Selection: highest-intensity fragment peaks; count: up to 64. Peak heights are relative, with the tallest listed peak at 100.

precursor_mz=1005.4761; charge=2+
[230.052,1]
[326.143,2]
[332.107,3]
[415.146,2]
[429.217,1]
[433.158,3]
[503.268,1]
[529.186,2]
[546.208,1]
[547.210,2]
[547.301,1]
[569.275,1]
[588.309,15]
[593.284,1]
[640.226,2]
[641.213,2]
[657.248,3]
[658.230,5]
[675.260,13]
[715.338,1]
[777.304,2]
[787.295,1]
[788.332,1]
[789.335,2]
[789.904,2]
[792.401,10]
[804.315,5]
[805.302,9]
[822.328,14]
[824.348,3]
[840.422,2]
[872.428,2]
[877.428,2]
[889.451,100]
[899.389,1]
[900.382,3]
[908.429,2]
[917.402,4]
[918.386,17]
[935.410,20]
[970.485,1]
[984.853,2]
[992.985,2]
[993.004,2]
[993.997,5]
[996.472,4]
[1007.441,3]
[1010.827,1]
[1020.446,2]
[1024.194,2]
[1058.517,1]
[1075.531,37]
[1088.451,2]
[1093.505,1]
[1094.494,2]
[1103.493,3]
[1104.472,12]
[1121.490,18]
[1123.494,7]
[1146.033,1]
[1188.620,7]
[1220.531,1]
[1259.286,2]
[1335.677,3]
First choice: DSQ[+0.9840]TNQFLWPGFGENIR
Est. probability: 95%
Modifications: deamidation on Q3; Formula: C90H128N24O29; Precursor mass error: +4.8 ppm; Share of listed intensity explained: 81%; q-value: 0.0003; Residues whose order the peaks leave open: D1-Q3, N5-Q6, G11-F12, G13-R17
Peak assignments:
[230.052,1] unknown
[326.143,2] unknown
[332.107,3] b3+
[415.146,2] b4-H2O+
[429.217,1] unknown
[433.158,3] b4+
[503.268,1] unknown
[529.186,2] b5-H2O+
[546.208,1] unknown
[547.210,2] unknown
[547.301,1] unknown
[569.275,1] unknown
[588.309,15] y5+
[593.284,1] unknown
[640.226,2] unknown
[641.213,2] unknown
[657.248,3] b6-H2O+
[658.230,5] b6-NH3+
[675.260,13] b6+
[715.338,1] unknown
[777.304,2] unknown
[787.295,1] unknown
[788.332,1] unknown
[789.335,2] unknown
[789.904,2] unknown
[792.401,10] y7+
[804.315,5] b7-H2O+
[805.302,9] b7-NH3+
[822.328,14] b7+
[824.348,3] unknown
[840.422,2] unknown
[872.428,2] y8-NH3+
[877.428,2] unknown
[889.451,100] y8+
[899.389,1] unknown
[900.382,3] unknown
[908.429,2] unknown
[917.402,4] b8-H2O+
[918.386,17] b8-NH3+
[935.410,20] b8+
[970.485,1] unknown
[984.853,2] unknown
[992.985,2] unknown
[993.004,2] unknown
[993.997,5] unknown
[996.472,4] prec-H2O++
[1007.441,3] unknown
[1010.827,1] unknown
[1020.446,2] unknown
[1024.194,2] unknown
[1058.517,1] y9-NH3+
[1075.531,37] y9+
[1088.451,2] unknown
[1093.505,1] unknown
[1094.494,2] unknown
[1103.493,3] b9-H2O+
[1104.472,12] b9-NH3+
[1121.490,18] b9+
[1123.494,7] unknown
[1146.033,1] unknown
[1188.620,7] y10+
[1220.531,1] unknown
[1259.286,2] unknown
[1335.677,3] y11+

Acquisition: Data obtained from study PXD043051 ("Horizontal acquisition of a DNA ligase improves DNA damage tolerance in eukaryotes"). Species of origin: Adineta vaga. Recorded for this sample: material: whole animal soluble protein extract. Digestion was done with trypsin. MS instrument: timsTOF Pro.